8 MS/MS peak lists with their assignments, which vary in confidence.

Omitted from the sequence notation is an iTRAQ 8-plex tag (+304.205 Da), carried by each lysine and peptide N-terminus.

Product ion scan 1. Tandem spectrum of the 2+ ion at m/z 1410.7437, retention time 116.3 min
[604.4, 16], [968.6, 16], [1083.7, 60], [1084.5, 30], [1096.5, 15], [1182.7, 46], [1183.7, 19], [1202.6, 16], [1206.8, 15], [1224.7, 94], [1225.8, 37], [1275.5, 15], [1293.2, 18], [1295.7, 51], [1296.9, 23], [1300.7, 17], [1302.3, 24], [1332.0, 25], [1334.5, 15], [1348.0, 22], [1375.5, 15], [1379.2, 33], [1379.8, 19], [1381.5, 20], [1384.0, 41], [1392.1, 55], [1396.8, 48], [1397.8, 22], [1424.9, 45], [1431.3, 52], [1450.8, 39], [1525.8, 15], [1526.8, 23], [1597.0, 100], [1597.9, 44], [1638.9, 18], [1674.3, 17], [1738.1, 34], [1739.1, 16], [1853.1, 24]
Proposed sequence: LGEHNIDVLEGN[+0.9840]EQFINAAK
Confidence: 0.55
Close rivals: LGEHNIDVLEGNEQFIN[+0.9840]AAK - 0.20; LGEHNIDVLEGNEQ[+0.9840]FINAAK - 0.05; something else - 0.20
Positional isomers that this scan does not fully resolve.
Interpreted peaks for the first candidate: [(604.4, "b3+"), (968.6, "b6+"), (1083.7, "b7+"), (1084.5, "b7+ isotope"), (1182.7, "b8+"), (1183.7, "b8+ isotope"), (1206.8, "y8-H2O+"), (1224.7, "y8+"), (1225.8, "y8+ isotope"), (1295.7, "b9+"), (1296.9, "b9+ isotope"), (1379.8, "y10-NH3+"), (1396.8, "y10+"), (1397.8, "y10+ isotope"), (1424.9, "b10+"), (1525.8, "y11+"), (1597.0, "b12+"), (1597.9, "b12+ isotope"), (1638.9, "y12+"), (1738.1, "y13+"), (1739.1, "y13+ isotope"), (1853.1, "y14+")]

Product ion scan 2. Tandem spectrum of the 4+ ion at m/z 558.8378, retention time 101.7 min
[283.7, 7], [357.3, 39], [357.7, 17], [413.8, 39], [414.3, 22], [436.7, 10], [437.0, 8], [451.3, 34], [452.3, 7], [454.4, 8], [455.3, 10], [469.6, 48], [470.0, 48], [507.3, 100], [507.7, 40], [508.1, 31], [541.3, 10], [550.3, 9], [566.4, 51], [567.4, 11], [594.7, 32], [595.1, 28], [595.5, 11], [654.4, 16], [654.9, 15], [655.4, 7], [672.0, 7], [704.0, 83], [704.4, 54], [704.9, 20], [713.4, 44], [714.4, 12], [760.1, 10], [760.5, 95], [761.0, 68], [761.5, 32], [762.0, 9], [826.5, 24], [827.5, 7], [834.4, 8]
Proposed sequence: DKLN[+0.9840]NLVLFDK
Confidence: 0.60
Close rivals: DKLNN[+0.9840]LVLFDK - 0.35
Positional isomers that this scan does not fully resolve.
Interpreted peaks for the first candidate: [(283.7, "y2++"), (357.3, "y3++"), (413.8, "y4++"), (451.3, "y1+"), (452.3, "y1+ isotope"), (454.4, "y5-H2O++"), (541.3, "b4++"), (566.4, "y2+"), (567.4, "y2+ isotope"), (654.4, "b6++"), (704.0, "b7++"), (713.4, "y3+"), (714.4, "y3+ isotope"), (760.5, "b8++"), (826.5, "y4+"), (827.5, "y4+ isotope")]

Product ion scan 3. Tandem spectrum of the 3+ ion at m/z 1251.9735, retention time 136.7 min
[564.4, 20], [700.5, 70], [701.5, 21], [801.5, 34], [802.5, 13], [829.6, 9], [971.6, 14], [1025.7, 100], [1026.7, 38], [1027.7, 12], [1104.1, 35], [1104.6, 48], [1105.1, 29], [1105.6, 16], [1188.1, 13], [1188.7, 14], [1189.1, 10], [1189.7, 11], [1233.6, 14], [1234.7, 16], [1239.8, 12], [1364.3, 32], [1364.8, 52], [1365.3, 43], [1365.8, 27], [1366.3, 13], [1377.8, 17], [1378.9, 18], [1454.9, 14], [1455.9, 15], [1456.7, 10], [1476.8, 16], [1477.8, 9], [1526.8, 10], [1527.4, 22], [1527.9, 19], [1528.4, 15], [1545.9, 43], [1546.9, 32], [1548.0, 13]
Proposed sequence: GAMPPAPVPPGTPAPPGPAAMMPDGTLGLTPPTTER picked at isotope +2
Confidence: 0.90
Close rivals: -
Modified residues: only the fixed ones
Interpreted peaks: [(564.4, "b3+"), (700.5, "y6+"), (701.5, "y6+ isotope"), (801.5, "y7+"), (802.5, "y7+ isotope"), (829.6, "b6+"), (971.6, "y9+"), (1025.7, "b8+"), (1026.7, "b8+ isotope"), (1104.1, "y22++"), (1188.1, "y24++"), (1364.3, "y28++"), (1377.8, "b12+"), (1378.9, "b12+ isotope"), (1454.9, "y14+"), (1455.9, "y14+ isotope"), (1526.8, "b30++"), (1527.9, "b14-H2O+"), (1545.9, "b14+"), (1546.9, "b14+ isotope")]

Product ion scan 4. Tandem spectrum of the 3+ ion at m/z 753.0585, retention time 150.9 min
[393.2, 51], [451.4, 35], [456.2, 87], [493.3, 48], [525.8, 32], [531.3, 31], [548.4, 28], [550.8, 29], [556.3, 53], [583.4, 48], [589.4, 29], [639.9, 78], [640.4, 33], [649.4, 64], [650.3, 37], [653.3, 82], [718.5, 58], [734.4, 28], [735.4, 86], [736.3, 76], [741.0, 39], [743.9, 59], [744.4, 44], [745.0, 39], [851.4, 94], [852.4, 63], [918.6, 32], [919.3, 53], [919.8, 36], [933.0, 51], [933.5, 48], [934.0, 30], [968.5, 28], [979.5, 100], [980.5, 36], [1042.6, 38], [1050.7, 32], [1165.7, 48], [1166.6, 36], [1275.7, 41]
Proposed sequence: VFEVSLADLQN[+0.9840]DEVAFR
Confidence: 0.85
Close rivals: something else - 0.15
Modified residues: deamidation on N11
Interpreted peaks: [(393.2, "y3+"), (583.4, "b8++"), (639.9, "y11++ or b9++"), (736.3, "y6+"), (851.4, "y7+"), (852.4, "y7+ isotope"), (933.0, "b14++"), (968.5, "b15++"), (979.5, "b6+ or y8+"), (1050.7, "b7+"), (1165.7, "b8+"), (1166.6, "b8+ isotope")]

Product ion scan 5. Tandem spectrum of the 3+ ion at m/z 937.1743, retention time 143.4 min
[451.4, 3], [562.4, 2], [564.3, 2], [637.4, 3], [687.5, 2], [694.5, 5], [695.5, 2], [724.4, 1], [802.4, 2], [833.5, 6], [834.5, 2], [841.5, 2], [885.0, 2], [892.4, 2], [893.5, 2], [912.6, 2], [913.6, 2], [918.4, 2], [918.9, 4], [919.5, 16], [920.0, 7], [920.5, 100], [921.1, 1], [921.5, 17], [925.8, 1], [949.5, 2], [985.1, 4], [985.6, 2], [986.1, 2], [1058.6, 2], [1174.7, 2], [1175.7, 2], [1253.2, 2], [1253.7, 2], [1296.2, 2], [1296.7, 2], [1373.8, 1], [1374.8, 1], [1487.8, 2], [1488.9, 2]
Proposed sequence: GTLEDQIIQANPALEAFGN[+0.9840]AK
Confidence: 0.85
Close rivals: something else - 0.15
Modified residues: deamidation on N19
Interpreted peaks: [(451.4, "y1+"), (637.4, "y3+"), (694.5, "y4+"), (695.5, "y4+ isotope"), (841.5, "y5+"), (920.5, "a6+"), (985.1, "b16++"), (1058.6, "b17++"), (1174.7, "b8+"), (1175.7, "b8+ isotope"), (1373.8, "b10+"), (1374.8, "b10+ isotope"), (1487.8, "b11+"), (1488.9, "b11+ isotope")]

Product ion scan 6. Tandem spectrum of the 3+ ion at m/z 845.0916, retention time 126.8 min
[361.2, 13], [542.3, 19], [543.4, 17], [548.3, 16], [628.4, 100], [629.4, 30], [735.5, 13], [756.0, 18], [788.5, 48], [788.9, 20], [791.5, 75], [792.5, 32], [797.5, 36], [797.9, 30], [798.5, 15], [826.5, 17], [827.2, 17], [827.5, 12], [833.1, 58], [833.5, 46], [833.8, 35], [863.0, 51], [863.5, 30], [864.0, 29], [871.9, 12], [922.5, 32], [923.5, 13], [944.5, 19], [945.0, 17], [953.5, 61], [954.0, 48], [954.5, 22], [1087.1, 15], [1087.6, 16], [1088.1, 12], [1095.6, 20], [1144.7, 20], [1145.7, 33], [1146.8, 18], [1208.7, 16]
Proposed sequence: DLYAN[+0.9840]NVLSGGTTMYPGIADR
Confidence: 0.50
Close rivals: DLYANN[+0.9840]VLSGGTTMYPGIADR - 0.35; something else - 0.15
Positional isomers that this scan does not fully resolve.
Interpreted peaks for the first candidate: [(361.2, "y3+"), (628.4, "y6+"), (629.4, "y6+ isotope"), (756.0, "b12++"), (791.5, "y7+"), (792.5, "y7+ isotope"), (797.5, "b13-H2O++"), (826.5, "y16++"), (863.0, "b14-H2O++"), (871.9, "b14++"), (922.5, "y8+"), (923.5, "y8+ isotope"), (944.5, "b15-H2O++"), (953.5, "b15++"), (1087.1, "b18++"), (1095.6, "b7+"), (1208.7, "b8+")]

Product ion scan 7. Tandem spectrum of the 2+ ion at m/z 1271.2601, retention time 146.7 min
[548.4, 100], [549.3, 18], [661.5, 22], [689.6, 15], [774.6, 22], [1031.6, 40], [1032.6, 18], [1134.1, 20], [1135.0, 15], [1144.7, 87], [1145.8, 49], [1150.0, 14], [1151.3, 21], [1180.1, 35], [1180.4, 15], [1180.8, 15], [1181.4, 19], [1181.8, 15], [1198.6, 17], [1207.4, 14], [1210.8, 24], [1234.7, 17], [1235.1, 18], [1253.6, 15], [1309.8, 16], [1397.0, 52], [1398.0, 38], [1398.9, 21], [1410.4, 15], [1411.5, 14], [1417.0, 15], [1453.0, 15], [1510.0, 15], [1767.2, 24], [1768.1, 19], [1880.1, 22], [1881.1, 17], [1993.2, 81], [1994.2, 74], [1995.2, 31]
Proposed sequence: VTIAQ[+0.9840]GGVLPNIQAVLLPK picked at isotope +1
Confidence: 0.80
Close rivals: VTIAQ[+0.9840]GGVLPNIQ[+0.9840]AVLLPK - 0.05; something else - 0.15
Interpreted peaks for the first candidate: [(548.4, "y2+"), (549.3, "y2+ isotope"), (661.5, "y3+"), (689.6, "b4+"), (774.6, "y4+"), (1031.6, "b8+"), (1032.6, "b8+ isotope"), (1144.7, "b9+"), (1145.8, "b9+ isotope"), (1397.0, "y10+"), (1398.0, "y10+ isotope"), (1510.0, "y11+"), (1767.2, "b15+"), (1768.1, "b15+ isotope"), (1880.1, "b16+"), (1881.1, "b16+ isotope"), (1993.2, "b17+"), (1994.2, "b17+ isotope")]

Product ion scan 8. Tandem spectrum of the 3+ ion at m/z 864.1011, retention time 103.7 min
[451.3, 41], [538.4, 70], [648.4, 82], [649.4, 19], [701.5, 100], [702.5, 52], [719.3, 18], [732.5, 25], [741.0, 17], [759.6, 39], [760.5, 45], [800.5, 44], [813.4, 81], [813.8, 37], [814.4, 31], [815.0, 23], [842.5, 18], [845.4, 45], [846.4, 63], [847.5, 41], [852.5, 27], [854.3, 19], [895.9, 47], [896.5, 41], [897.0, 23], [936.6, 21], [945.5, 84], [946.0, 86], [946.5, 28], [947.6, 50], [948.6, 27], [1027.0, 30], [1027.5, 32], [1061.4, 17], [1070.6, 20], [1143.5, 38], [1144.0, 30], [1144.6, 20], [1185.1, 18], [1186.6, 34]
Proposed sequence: N[+0.9840]TQPIM[+15.9949]NTN[+0.9840]GSYFVYSK
Confidence: 0.35
Close rivals: NTQPIM[+15.9949]N[+0.9840]TN[+0.9840]GSYFVYSK - 0.25; NTQ[+0.9840]PIM[+15.9949]NTN[+0.9840]GSYFVYSK - 0.20; N[+0.9840]TQPIM[+15.9949]N[+0.9840]TNGSYFVYSK - 0.05; something else - 0.15
Positional isomers that this scan does not fully resolve.
Interpreted peaks for the first candidate: [(451.3, "y1+"), (538.4, "y2+"), (701.5, "y3+"), (702.5, "y3+ isotope"), (741.0, "b11++"), (800.5, "y4+"), (813.4, "b12-H2O++"), (842.5, "b5-NH3+"), (895.9, "b13++"), (936.6, "b14-H2O++"), (945.5, "b14++"), (947.6, "y5+"), (948.6, "y5+ isotope"), (1027.0, "b15++"), (1061.4, "b16-H2O++"), (1070.6, "b16++")]

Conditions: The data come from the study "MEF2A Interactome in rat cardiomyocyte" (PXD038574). Sample origin: Rattus norvegicus. Sample conditions: strain: Sprague Dawley; material: primary neonatal cardiomyocytes; treatment: anti-Flag immunoprecipitation; medium: DMEM/F12 with 10% fetal bovine serum; mixed conditions: 3 Flag-MEF2A transfected and 3 non-transfected control IPs. Peptides were generated by digestion with trypsin. The fragmentation method was CID, and the measurements were made on Orbitrap Fusion. MS2 resolution: low (0.5 m/z tolerance).